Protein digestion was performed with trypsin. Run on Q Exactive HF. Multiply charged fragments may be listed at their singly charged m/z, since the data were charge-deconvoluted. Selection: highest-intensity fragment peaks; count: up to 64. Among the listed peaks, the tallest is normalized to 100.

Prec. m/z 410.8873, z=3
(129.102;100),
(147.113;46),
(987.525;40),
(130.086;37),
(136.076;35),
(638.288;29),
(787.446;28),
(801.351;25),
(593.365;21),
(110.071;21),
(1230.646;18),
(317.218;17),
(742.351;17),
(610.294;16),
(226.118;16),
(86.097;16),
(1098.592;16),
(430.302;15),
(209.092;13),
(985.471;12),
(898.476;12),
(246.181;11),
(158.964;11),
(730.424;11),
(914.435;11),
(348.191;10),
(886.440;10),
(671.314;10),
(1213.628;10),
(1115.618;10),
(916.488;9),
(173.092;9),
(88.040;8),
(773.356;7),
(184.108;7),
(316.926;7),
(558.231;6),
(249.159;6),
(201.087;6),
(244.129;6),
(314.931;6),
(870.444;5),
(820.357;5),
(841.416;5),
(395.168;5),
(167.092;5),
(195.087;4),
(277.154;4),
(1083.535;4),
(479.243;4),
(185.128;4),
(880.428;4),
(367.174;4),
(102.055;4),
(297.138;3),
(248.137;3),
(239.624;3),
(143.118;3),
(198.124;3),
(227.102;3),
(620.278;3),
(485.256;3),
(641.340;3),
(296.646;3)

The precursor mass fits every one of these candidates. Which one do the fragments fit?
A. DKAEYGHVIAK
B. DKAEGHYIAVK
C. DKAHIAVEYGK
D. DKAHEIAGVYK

Final answer: B, DKAEGHYIAVK. Matched b and y ion counts: 8 for A, 15 for B, 5 for C and 5 for D.

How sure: 0.99
Marked peaks: y1+ 147.11; y2+ 246.18; y3+ 317.22; y4+ 430.30; y5+ 593.37; y6+ 730.42; y7+ 787.45; y8+ 916.49; y9+ 987.53; y10+ 1115.62; b2+ 244.13; b6+ 638.29; b7+ 801.35; b8+ 914.44; b9+ 985.47; y1-H2O+ 129.10; y1-NH3+ 130.09; y8-H2O+ 898.48; y9-H2O++ 485.26; y10-NH3+ 1098.59; b2-H2O+ 226.12; b2-NH3+ 227.10; b6-H2O+ 620.28; a1+ 88.04; a6+ 610.29; a7+ 773.36; a8+ 886.44; precursor+ 1230.65; GH-CO internal 167.09; AE-CO internal 173.09; IA internal 185.13; GH internal 195.09; AE internal 201.09; YI-CO internal 249.16; YI internal 277.15; YIA internal 348.19; AEGH internal 395.17; imm. L/I 86.10; imm. E 102.06; imm. H 110.07; imm. Y 136.08